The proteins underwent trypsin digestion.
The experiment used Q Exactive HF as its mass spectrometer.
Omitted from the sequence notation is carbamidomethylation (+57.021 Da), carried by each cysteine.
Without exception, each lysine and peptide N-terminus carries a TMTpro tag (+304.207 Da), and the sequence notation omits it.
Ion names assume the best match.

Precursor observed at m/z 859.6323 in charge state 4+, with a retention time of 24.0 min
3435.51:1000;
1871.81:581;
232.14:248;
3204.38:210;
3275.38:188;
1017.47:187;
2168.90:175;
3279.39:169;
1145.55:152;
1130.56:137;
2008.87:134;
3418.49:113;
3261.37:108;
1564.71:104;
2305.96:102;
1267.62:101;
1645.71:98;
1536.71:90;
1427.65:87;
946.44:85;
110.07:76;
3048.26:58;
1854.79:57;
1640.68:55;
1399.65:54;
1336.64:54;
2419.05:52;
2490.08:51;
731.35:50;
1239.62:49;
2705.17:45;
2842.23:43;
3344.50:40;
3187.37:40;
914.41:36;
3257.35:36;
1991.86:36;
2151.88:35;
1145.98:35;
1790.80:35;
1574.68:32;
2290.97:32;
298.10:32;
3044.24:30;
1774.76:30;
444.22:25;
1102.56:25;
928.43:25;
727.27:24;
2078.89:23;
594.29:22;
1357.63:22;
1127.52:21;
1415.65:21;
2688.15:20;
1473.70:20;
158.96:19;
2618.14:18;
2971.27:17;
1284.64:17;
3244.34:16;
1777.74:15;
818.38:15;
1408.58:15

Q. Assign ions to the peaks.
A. H immonium (110.07), y2 (232.14), int. HC (298.10), y4 (444.22), b2 (594.29), b3 (731.35), b4 (818.38), b5-H2O (928.43), b5 (946.44), b6 (1017.47), a7 (1102.56), b7 (1130.56), y10 (1145.55), b17 2+ (1145.98), a8 (1239.62), b8 (1267.62), y12 (1357.63), a9 (1399.65), b9 (1427.65), a10 (1536.71), b10 (1564.71), y14 (1574.68), y15 (1645.71), y16 (1774.76), b12 (1790.80), y17-NH3 (1854.79), y17 (1871.81), y18-NH3 (1991.86), y18 (2008.87), b15 (2078.89), y19-NH3 (2151.88), y19 (2168.90), b17 (2290.97), y20 (2305.96), y21 (2419.05), y22 (2490.08), y23 (2618.14), y24-NH3 (2688.15), y24 (2705.17), y25 (2842.23), y26 (2971.27), b25-NH3 (3187.37), b25 (3204.38), b26-NH3 (3244.34), precursor (3435.51)

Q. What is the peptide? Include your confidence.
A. CEHSQALHCHPEACGPDATCVNRPDGR, 99%

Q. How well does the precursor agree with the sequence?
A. -1.3 ppm, based on a calculated m/z of 859.6334.

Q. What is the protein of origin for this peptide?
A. Heparan sulfate proteoglycan 2 (Hspg2, F1LTJ5), residues 3898 to 3924 (not unique: other genes encoding it, 1).

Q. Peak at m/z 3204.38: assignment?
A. The peak at m/z 3204.38 is assigned to b25, which represents the first 25 residues (CEHSQALHCHPEACGPDATCVNRPD), charge 1+.